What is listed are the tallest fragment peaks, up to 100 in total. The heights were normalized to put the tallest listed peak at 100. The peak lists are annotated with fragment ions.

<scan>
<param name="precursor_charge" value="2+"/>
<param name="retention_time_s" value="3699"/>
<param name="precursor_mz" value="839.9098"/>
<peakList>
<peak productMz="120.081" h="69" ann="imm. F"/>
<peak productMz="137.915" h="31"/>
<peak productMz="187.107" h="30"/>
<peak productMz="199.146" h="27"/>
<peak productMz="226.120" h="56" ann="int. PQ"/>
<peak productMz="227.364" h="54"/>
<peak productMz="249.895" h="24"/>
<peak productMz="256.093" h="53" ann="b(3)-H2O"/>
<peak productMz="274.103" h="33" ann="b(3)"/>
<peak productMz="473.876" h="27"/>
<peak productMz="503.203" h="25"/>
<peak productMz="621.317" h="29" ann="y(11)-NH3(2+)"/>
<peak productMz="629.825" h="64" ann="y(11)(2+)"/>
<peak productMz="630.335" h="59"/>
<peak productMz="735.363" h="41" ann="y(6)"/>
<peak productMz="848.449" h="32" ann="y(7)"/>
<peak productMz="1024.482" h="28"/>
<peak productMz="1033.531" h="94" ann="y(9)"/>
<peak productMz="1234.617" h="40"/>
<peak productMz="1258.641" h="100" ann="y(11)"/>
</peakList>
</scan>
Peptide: EGSFPQGQLSMLQEK - 0.90
Chemical formula: C72H115N19O25S
Theoretical neutral mass: 1677.8032 Da
Protein: Alpha-mannosidase 2 (MAN2A1, Q16706)
Protein positions: 40-54
Observed mass: 1677.805 Da

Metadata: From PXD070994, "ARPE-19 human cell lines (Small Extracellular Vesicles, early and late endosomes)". Species: Homo sapiens. Experimental condition: strain: ARPE-19; material: late endosomes; genotype: wild type. Proteins were proteolysed with trypsin. The measurements were made on Q Exactive HF.